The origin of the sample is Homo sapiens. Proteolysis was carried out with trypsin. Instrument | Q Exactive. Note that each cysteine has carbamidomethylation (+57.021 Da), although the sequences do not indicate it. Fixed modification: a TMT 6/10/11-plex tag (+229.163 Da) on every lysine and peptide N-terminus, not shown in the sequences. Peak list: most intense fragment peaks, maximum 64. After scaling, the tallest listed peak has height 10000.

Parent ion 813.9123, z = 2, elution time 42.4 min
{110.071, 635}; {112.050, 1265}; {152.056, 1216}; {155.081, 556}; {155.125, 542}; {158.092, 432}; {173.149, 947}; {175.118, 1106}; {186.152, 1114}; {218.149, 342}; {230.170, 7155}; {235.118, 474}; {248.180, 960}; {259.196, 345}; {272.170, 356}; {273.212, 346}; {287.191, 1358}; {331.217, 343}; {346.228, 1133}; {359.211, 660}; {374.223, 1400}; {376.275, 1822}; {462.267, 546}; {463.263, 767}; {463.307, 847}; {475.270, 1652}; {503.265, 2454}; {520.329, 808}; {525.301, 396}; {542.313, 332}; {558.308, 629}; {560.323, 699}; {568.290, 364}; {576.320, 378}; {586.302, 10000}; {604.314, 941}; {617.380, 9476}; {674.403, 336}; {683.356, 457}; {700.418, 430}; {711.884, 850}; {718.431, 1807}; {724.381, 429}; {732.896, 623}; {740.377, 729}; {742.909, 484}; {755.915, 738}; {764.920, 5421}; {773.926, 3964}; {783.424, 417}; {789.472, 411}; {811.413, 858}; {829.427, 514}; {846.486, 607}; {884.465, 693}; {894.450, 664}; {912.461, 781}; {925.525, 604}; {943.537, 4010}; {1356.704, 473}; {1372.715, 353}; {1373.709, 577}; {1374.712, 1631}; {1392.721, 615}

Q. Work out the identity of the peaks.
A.
mz,ion
376.275,y1
463.307,y2
520.329,y3
617.380,y4
718.431,y5
789.472,y6
846.486,y7
943.537,y8
287.191,b1
374.223,b2
503.265,b3
700.418,y5-H2O
925.525,y8-H2O
463.263,y8-H2O^2
586.302,b4-H3PO4
683.356,b5-H3PO4
740.377,b6-H3PO4
811.413,b7-H3PO4
912.461,b8-H3PO4
259.196,a1
346.228,a2
475.270,a3
764.920,precursor-H3PO4^2
155.081,PG internal
230.170,intact tag

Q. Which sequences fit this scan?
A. GSET[Phospho]PGATPGSK
Estimated confidence: firm, 99%
Alternative assignments: none found

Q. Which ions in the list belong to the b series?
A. b1, b2 and b3.

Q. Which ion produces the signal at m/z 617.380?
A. That peak, m/z 617.380, is y4: the last 4 residues (PGSK), charge 1+.

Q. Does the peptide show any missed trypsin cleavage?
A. Zero.

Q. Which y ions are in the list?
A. y1, y2, y3, y4, y5, y6, y7 and y8.